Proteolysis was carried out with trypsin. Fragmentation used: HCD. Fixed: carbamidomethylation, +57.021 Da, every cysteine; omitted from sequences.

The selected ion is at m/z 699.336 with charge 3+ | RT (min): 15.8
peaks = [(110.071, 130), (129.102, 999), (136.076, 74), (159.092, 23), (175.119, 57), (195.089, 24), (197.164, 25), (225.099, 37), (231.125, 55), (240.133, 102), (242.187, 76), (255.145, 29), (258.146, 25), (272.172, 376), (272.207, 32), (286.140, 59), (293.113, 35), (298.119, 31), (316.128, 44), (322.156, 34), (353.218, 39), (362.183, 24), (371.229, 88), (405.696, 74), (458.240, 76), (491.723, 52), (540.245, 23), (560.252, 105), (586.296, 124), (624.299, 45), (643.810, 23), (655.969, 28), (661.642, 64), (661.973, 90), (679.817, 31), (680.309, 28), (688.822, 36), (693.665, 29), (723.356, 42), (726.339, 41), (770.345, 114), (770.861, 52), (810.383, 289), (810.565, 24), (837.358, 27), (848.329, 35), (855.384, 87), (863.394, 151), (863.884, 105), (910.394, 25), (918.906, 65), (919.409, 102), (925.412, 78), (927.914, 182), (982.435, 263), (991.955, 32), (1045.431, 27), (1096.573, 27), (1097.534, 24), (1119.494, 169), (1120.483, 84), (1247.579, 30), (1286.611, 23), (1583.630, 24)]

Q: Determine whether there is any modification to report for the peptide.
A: Yes, the peptide carries deamidation on N10.

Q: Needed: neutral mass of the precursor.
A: Taking the proton mass 1.00728 off the m/z and then multiplying by 3 gives 2094.986 Da.

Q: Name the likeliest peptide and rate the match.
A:
1. IKEWYEKHGN[+0.9840]SHQGEPR	0.99

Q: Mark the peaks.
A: {"y2": 272.172, "y7": 810.383, "y9": 982.435, "y15^2": 927.914, "y10": 1119.494, "y14^2": 863.394, "Imm-H": 110.071, "y5": 586.296, "y13^2": 770.345, "y10^2": 560.252, "y15-17^2": 919.409, "int KE-18": 240.133, "y16^3 M+1": 661.973, "b3": 371.229, "y8": 925.412, "b2": 242.187, "y4": 458.240, "Imm-Y": 136.076, "y7^2": 405.696, "y15-18^2": 918.906, "y16^3": 661.642, "y1": 175.119, "y9^2": 491.723, "y11^2": 624.299, "int EW": 316.128, "y6": 723.356, "b3-18": 353.218, "int SH": 225.099, "y12^2": 688.822, "int YE": 293.113, "y16^2": 991.955, "int EW-18": 298.119, "y12-18^2": 679.817, "y11": 1247.579, "y2-17": 255.145, "precursor-17^3": 693.665, "y12-17^2": 680.309, "b8-18": 1096.573, "int KE": 258.146, "b8-17": 1097.534, "y6^2": 362.183, "int HG": 195.089, "b10^2": 643.810, "b10": 1286.611, "Imm-W": 159.092}